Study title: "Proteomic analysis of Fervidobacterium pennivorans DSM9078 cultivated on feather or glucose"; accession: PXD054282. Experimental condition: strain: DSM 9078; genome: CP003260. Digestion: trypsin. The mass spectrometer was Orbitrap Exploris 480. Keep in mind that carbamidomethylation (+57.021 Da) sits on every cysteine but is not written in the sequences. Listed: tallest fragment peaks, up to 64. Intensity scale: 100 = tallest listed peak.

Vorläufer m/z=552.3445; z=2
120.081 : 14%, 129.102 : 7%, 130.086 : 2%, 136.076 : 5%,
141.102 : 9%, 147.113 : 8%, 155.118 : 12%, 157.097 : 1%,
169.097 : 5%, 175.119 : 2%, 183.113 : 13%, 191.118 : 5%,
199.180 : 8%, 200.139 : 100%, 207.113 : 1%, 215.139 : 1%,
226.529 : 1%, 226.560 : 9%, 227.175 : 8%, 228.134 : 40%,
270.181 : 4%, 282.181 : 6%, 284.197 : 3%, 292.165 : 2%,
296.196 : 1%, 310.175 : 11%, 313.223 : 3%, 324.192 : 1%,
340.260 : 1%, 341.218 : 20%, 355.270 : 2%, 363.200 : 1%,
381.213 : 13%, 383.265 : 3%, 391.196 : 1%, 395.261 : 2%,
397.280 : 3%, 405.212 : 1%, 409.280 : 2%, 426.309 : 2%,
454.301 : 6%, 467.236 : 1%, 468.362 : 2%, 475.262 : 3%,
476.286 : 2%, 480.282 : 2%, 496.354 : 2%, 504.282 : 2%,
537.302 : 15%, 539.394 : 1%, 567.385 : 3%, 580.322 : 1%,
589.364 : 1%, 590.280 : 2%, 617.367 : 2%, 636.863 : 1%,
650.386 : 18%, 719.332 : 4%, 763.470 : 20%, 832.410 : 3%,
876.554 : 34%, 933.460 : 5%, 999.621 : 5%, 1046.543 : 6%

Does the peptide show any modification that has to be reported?
The answer is no.

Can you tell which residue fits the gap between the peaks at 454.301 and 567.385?
That is a gap of 113.084, so it matches leucine or isoleucine (L/I) (residue mass 113.084).

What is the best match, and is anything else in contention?
  NILLLGVAYK, confident

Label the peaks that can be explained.
y1-H2O	129.10
y1-NH3	130.09
immonium Y	136.08
y1	147.11
int GV	157.10
int IL-CO	199.18
a2	200.14
int IL	227.18
b2	228.13
int LGV	270.18
int LLG	284.20
y2-H2O	292.17
y2	310.18
a3	313.22
b3-NH3	324.19
int ILL	340.26
b3	341.22
y3-H2O	363.20
y3	381.21
int LLGV	383.27
int GVAY	391.20
int LLLG	397.28
a4	426.31
b4	454.30
y4	480.28
y5	537.30
a5	539.39
b5	567.39
y6	650.39
y7	763.47
y8	876.55

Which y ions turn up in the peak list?
y1, y2, y3, y4, y5, y6, y7 and y8.

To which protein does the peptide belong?
Nucleotide sugar dehydrogenase (Ferpe_0090, H9U9Q9), residues 326 to 335.

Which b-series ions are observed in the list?
b2, b3, b4 and b5.

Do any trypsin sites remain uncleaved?
Zero.